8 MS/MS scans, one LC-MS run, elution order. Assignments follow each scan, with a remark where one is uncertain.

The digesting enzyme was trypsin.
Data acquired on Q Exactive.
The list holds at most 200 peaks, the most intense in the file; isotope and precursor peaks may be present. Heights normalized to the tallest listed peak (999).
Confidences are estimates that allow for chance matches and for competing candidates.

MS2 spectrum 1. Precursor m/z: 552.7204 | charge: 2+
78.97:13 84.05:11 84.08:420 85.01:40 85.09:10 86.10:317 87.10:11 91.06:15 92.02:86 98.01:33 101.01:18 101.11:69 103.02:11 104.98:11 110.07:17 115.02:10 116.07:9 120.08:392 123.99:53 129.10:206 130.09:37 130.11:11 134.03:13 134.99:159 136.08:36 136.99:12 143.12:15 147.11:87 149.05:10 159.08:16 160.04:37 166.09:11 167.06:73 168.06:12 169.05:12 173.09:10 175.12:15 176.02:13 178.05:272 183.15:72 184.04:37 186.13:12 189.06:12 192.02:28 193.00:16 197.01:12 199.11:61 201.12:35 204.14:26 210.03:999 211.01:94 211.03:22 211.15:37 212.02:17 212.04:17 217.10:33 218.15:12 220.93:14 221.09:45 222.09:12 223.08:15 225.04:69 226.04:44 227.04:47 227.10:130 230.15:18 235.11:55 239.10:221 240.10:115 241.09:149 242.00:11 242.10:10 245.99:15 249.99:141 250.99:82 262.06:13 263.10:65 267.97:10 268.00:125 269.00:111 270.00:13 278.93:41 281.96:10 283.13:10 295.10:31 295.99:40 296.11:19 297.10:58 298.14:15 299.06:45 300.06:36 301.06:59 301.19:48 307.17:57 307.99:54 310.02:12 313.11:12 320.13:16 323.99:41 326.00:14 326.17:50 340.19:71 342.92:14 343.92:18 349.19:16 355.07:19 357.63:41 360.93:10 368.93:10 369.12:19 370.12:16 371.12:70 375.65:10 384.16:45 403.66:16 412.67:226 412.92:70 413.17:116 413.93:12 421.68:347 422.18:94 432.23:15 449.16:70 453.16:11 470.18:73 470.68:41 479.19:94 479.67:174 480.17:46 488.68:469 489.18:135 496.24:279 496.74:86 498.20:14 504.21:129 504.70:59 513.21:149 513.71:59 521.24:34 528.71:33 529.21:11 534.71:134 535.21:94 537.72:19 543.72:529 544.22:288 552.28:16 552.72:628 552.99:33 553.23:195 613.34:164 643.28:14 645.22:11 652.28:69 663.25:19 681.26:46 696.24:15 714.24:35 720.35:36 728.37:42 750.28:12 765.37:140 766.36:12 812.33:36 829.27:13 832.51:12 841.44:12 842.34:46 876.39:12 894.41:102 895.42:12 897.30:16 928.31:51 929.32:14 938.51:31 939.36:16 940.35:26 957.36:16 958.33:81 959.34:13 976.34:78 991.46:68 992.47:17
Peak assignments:
147.11	y1
204.14	y2
301.19	y3
432.23	y4
842.34	y8
421.68	y8++
957.36	y9
479.19	y9++
263.10	b2
320.13	b3
958.33	b9
129.10	y1-H2O
130.09	y1-NH3
186.13	y2-H2O
681.26	y6-NH3
384.16	y7-H2O++
412.67	y8-H2O++
939.36	y9-H2O
940.35	y9-NH3
470.18	y9-H2O++
235.11	a2
543.72	precursor-H2O++
552.72	precursor++
84.08	immonium K-NH3
86.10	immonium L/I
101.11	immonium K
120.08	immonium F
85.09	immonium K-NH3 iso1
87.10	immonium L/I iso1
130.11	y1-H2O iso1
413.17	y8-H2O++ iso1
422.18	y8++ iso1
544.22	precursor-H2O++ iso1
553.23	precursor++ iso1
ID: FDGSDLMPGK with a calcium ion in place of two protons (+37.947 Da) (unlocalised)
Confidence in the match: very likely
Next best: none found

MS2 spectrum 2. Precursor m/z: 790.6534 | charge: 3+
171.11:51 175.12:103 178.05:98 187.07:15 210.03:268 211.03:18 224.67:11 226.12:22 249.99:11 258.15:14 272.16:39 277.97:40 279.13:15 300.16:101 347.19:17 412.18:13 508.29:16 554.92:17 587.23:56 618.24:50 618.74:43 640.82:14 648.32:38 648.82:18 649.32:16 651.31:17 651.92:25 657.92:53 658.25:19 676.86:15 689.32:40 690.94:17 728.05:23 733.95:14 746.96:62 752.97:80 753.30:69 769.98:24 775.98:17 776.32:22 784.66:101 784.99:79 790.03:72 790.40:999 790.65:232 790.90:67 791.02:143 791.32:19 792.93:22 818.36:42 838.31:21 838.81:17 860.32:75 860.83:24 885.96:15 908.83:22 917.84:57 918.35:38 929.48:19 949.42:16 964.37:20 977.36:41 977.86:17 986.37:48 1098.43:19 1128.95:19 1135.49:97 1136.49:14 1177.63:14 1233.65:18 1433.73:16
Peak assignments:
175.12	y1
689.32	y5
818.36	y6
949.42	y7
1135.49	y8
860.32	y14++
917.84	y15++
986.37	y16++
690.94	y17+++
733.95	y18+++
1128.95	y19++
171.11	b2
300.16	b3
651.31	b6
618.24	b12++
1098.43	b19++
908.83	y15-H2O++
977.36	y16-H2O++
272.16	a3
784.66	precursor-H2O+++
187.07	internal-GE
618.74	b12++ iso1
918.35	y15++ iso1
977.86	y16-H2O++ iso1
1136.49	y8 iso1
ID: IGEVHDGAATMDWMEQEQER and a calcium ion in place of two protons (+37.947 Da), position not fixed by the fragments
Confidence in the match: very likely
Next best: none found

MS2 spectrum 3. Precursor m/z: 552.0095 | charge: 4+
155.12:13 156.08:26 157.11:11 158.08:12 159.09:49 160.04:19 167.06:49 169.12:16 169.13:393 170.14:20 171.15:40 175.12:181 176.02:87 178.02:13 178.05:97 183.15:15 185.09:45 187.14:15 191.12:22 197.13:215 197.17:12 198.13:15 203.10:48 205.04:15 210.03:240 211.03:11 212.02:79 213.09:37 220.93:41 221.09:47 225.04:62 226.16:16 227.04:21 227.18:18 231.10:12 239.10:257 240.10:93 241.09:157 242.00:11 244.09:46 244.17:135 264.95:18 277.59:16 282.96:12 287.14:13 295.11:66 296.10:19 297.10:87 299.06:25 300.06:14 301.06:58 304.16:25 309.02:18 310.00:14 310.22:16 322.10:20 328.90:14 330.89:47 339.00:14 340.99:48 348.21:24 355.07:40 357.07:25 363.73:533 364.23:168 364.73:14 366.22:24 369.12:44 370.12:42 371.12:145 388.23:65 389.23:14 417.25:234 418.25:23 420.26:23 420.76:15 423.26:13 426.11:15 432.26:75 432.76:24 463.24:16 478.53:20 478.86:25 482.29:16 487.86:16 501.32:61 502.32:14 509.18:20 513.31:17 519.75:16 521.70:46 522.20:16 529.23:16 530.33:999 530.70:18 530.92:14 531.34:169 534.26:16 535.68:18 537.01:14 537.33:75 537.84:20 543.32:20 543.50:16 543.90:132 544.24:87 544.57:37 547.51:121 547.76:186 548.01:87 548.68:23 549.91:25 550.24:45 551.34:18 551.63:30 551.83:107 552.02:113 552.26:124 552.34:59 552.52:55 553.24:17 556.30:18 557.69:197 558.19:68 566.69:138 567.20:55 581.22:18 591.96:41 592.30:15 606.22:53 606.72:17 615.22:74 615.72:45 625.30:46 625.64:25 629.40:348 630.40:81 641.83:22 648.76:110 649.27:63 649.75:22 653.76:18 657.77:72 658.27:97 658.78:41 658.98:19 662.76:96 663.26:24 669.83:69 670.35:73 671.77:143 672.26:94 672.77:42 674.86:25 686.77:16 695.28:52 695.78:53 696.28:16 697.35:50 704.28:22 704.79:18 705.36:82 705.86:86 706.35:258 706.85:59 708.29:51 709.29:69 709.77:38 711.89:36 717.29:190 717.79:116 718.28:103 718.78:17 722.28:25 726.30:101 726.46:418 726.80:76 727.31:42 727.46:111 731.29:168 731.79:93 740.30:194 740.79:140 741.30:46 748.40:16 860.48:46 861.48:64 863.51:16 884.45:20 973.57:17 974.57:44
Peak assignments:
175.12	y1
304.16	y2
417.25	y3
530.33	y4
629.40	y5
726.46	y6
363.73	y6++
863.51	y7
432.26	y7++
537.33	y9++
674.86	y11++
625.30	y16+++
658.98	y17+++
519.75	y18++++
231.10	b2
740.30	b13++
157.11	y1-H2O
287.14	y2-NH3
513.31	y4-NH3
423.26	y7-H2O++
213.09	b2-H2O
731.29	b13-H2O++
203.10	a2
547.51	precursor-H2O++++
547.76	precursor-NH3++++
310.22	internal-PVI
348.21	internal-PLH
552.34	internal-PVILE
364.23	y6++ iso1
364.73	y6++ iso2
418.25	y3 iso1
432.76	y7++ iso1
531.34	y4 iso1
548.01	precursor-NH3++++ iso1
625.64	y16+++ iso1
630.40	y5 iso1
727.46	y6 iso1
731.79	b13-H2O++ iso1
740.79	b13++ iso1
741.30	b13++ iso2
ID: ETTTGDTLC[+57.0215]DPLHPVILER with a calcium ion in place of two protons (+37.947 Da) (unlocalised)
Confidence in the match: very likely
Next best: none found

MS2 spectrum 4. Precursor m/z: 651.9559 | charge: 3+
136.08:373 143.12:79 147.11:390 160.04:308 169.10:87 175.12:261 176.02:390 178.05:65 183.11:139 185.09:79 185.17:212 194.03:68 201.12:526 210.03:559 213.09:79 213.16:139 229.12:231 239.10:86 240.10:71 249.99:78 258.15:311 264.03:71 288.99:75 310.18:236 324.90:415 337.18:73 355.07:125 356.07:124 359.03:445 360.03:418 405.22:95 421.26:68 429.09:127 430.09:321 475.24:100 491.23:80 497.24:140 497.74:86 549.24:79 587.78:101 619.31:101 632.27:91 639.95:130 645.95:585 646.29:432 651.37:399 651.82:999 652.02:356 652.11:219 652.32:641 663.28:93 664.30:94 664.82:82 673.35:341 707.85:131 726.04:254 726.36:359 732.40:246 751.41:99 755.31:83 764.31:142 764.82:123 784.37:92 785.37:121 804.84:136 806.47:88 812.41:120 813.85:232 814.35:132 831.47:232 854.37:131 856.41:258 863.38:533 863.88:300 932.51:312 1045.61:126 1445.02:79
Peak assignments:
175.12	y1
421.26	y3
673.35	y5
337.18	y5++
663.28	y11++
764.31	y13++
813.85	y14++
863.38	y15++
229.12	b2
755.31	y13-H2O++
804.84	y14-H2O++
854.37	y15-H2O++
310.18	b3-H2O
201.12	a2
645.95	precursor-H2O+++
646.29	precursor-H2O+++ iso1
764.82	y13++ iso1
814.35	y14++ iso1
863.88	y15++ iso1
ID: EVVVSDIEEAGDHDVFR and a calcium ion in place of two protons (+37.947 Da), position not fixed by the fragments
Confidence in the match: toss-up
Next best: none found

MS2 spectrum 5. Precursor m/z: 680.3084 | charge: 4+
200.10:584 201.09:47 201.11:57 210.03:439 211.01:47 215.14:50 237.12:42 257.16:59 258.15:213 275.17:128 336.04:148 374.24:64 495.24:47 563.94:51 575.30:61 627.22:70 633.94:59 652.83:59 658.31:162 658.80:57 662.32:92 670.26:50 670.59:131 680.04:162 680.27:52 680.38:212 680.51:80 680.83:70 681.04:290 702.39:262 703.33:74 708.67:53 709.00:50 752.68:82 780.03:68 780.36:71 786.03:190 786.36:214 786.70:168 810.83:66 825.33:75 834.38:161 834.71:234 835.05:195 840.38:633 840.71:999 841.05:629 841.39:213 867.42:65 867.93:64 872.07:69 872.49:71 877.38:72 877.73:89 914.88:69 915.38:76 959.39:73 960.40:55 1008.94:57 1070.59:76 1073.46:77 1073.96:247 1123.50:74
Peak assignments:
275.17	y2
374.24	y3
702.39	y6
872.49	y8
1070.59	y10
867.42	y15++
708.67	y18+++
786.03	y20+++
840.38	y21+++
200.10	b2
959.39	b16++
1008.94	b17++
257.16	y2-H2O
258.15	y2-NH3
914.88	b15-H2O++
201.11	b2 iso1
709.00	y18+++ iso1
786.36	y20+++ iso1
840.71	y21+++ iso1
841.05	y21+++ iso2
841.39	y21+++ iso3
867.93	y15++ iso1
915.38	b15-H2O++ iso1
ID: AQYTMQFDHYEPVPTAVAQEVQK, carrying a calcium ion in place of two protons (+37.947 Da) at an undetermined site
Confidence in the match: toss-up
Next best: none found

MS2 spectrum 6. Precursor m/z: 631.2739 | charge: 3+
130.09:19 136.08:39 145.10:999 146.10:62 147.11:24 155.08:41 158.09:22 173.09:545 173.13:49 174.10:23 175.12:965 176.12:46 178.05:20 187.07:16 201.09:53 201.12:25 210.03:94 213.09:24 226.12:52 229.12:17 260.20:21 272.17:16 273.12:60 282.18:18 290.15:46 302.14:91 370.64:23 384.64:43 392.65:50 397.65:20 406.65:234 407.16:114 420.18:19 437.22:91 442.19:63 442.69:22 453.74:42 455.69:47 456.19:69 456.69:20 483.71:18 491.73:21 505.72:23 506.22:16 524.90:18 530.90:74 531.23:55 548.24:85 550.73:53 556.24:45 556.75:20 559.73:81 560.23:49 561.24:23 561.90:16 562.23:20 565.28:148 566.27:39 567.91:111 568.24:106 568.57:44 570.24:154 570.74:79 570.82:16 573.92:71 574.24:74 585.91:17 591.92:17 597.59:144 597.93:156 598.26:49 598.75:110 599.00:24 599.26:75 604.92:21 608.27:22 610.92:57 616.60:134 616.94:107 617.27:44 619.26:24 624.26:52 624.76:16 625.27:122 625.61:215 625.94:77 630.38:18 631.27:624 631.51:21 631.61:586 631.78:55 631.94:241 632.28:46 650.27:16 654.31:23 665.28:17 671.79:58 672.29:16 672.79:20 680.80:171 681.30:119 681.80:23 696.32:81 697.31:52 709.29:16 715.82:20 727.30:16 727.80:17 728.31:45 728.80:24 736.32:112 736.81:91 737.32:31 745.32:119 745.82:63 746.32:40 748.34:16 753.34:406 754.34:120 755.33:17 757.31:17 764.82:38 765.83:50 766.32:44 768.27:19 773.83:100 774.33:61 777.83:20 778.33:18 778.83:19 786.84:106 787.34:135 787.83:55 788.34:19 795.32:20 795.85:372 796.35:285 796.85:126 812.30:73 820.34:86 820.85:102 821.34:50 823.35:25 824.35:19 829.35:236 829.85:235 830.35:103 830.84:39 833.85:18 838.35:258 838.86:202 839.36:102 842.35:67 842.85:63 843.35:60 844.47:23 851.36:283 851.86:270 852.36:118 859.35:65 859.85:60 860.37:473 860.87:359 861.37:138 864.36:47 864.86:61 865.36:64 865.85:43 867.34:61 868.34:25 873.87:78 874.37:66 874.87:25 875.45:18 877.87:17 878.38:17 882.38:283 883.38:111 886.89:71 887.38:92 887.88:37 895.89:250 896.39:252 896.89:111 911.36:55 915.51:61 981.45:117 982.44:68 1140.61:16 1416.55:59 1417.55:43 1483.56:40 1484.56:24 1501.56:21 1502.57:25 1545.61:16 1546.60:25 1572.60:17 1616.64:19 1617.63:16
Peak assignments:
175.12	y1
290.15	y2
437.22	y3
565.28	y4
696.32	y5
753.34	y6
882.38	y7
981.45	y8
624.26	y10++
680.80	y11++
745.32	y12++
795.85	y13++
530.90	y13+++
860.37	y14++
573.92	y14+++
895.89	y15++
597.59	y15+++
173.09	b2
302.14	b3
812.30	b7
158.09	y1-NH3
273.12	y2-NH3
736.32	y6-NH3
864.36	y7-H2O
671.79	y11-H2O++
786.84	y13-H2O++
787.34	y13-NH3++
851.36	y14-H2O++
886.89	y15-H2O++
887.38	y15-NH3++
155.08	b2-H2O
145.10	a2
625.27	precursor-H2O+++
625.61	precursor-NH3+++
631.27	precursor+++
187.07	internal-EG
201.09	internal-AE
201.12	internal-VE-CO
229.12	internal-VE
146.10	a2 iso1
174.10	b2 iso1
176.12	y1 iso1
566.27	y4 iso1
597.93	y15+++ iso1
598.26	y15+++ iso2
624.76	y10++ iso1
625.94	precursor-NH3+++ iso1
631.61	precursor+++ iso1
631.94	precursor+++ iso2
632.28	precursor+++ iso3
672.29	y11-H2O++ iso1
672.79	y11-H2O++ iso2
681.30	y11++ iso1
681.80	y11++ iso2
737.32	y6-NH3 iso1
754.34	y6 iso1
787.83	y13-NH3++ iso1
788.34	y13-NH3++ iso2
796.35	y13++ iso1
796.85	y13++ iso2
851.86	y14-H2O++ iso1
852.36	y14-H2O++ iso2
860.87	y14++ iso1
861.37	y14++ iso2
883.38	y7 iso1
887.88	y15-NH3++ iso1
896.39	y15++ iso1
896.89	y15++ iso2
ID: TAETELEVVEGMQFDR and a calcium ion in place of two protons (+37.947 Da), position not fixed by the fragments
Confidence in the match: very likely
Next best: none found

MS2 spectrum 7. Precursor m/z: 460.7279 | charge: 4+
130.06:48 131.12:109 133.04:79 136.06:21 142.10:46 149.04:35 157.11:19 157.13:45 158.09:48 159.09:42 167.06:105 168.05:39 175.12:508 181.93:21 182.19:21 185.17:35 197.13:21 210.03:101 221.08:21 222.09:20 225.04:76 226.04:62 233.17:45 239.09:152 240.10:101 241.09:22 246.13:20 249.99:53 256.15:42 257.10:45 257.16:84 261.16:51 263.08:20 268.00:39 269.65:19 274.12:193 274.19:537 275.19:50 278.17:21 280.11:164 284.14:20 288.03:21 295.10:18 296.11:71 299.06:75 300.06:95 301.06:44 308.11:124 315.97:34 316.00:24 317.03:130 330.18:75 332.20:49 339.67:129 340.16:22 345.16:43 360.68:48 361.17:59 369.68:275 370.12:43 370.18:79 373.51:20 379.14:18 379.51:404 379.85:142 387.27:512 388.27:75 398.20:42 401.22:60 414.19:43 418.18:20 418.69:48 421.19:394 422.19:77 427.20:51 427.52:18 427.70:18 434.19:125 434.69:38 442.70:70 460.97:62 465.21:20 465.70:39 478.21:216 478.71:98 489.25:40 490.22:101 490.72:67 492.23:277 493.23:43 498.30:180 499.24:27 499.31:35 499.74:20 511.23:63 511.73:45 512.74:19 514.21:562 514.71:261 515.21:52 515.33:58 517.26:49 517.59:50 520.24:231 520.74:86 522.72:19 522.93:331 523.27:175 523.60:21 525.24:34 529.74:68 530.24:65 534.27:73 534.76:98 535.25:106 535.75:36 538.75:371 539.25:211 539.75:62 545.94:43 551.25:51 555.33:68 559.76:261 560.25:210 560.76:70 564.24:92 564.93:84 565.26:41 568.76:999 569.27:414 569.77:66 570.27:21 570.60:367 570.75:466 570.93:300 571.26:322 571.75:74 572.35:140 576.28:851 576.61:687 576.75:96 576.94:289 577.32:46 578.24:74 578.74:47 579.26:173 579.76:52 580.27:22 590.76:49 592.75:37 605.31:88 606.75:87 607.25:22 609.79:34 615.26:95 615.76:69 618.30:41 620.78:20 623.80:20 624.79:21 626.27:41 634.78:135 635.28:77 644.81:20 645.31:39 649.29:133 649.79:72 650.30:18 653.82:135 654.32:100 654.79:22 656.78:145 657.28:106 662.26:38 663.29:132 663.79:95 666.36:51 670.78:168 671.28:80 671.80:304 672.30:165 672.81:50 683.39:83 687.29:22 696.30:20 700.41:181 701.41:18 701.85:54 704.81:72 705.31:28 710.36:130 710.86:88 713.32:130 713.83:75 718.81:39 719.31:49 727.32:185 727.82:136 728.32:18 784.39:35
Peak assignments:
175.12	y1
274.19	y2
387.27	y3
515.33	y4
572.35	y5
700.41	y6
427.20	y7++
520.24	y8++
568.76	y9++
618.30	y10++
653.82	y11++
710.36	y12++
274.12	b2
421.19	b3
534.27	b4
605.31	b5
157.11	y1-H2O
158.09	y1-NH3
257.16	y2-NH3
498.30	y4-NH3
555.33	y5-NH3
278.17	y5-NH3++
683.39	y6-NH3
418.69	y7-NH3++
511.23	y8-H2O++
559.76	y9-H2O++
644.81	y11-H2O++
645.31	y11-NH3++
246.13	a2
332.20	internal-FLA
492.23	internal-C[+57.0215]FLA
133.04	immonium C(cam)
159.09	immonium W
275.19	y2 iso1
388.27	y3 iso1
422.19	b3 iso1
427.70	y7++ iso1
493.23	internal-C[+57.0215]FLA iso1
499.31	y4-NH3 iso1
511.73	y8-H2O++ iso1
520.74	y8++ iso1
569.27	y9++ iso1
569.77	y9++ iso2
570.27	y9++ iso3
654.32	y11++ iso1
701.41	y6 iso1
710.86	y12++ iso1
ID: IC[+57.0215]FLAVPWDQGQIVR and a calcium ion in place of two protons (+37.947 Da), position not fixed by the fragments
Confidence in the match: very likely
Next best: none found

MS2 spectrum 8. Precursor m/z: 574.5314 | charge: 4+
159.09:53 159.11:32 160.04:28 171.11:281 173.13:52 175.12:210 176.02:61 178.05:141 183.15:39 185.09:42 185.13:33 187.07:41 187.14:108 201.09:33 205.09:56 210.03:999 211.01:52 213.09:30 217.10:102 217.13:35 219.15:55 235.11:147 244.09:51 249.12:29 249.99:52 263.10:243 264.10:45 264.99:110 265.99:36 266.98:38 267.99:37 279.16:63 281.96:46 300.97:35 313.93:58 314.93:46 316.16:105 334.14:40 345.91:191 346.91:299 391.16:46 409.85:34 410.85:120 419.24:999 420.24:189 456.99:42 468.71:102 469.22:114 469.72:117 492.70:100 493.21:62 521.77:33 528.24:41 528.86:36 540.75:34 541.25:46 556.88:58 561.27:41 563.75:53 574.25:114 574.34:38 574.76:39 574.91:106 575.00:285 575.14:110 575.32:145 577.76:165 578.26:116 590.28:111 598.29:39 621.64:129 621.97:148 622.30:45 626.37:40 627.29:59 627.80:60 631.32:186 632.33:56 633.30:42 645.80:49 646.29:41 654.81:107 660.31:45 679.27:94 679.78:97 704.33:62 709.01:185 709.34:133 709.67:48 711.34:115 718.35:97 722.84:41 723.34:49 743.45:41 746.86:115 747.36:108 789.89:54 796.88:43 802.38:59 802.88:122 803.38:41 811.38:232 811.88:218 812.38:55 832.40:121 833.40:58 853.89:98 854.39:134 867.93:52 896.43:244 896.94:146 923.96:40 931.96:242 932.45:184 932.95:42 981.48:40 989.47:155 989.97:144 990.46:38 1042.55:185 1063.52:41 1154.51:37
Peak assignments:
175.12	y1
419.24	y3
631.32	y5
316.16	y5++
718.35	y6
832.40	y7
1042.55	y9
521.77	y9++
654.81	y11++
711.34	y12++
746.86	y13++
811.38	y14++
867.93	y15++
896.43	y16++
931.96	y17++
989.47	y18++
171.11	b2
561.27	b6
1154.51	b11
645.80	y11-H2O++
802.38	y14-H2O++
802.88	y14-NH3++
244.09	internal-DAG
391.16	internal-FDAG
420.24	y3 iso1
632.33	y5 iso1
646.29	y11-H2O++ iso1
747.36	y13++ iso1
803.38	y14-NH3++ iso1
811.88	y14++ iso1
812.38	y14++ iso2
833.40	y7 iso1
932.45	y17++ iso1
932.95	y17++ iso2
989.97	y18++ iso1
990.46	y18++ iso2
ID: AVFDAGIEAIEVPLNSPDPFR with a potassium ion in place of a proton (+37.956 Da) (unlocalised)
Confidence in the match: very likely
Next best: none found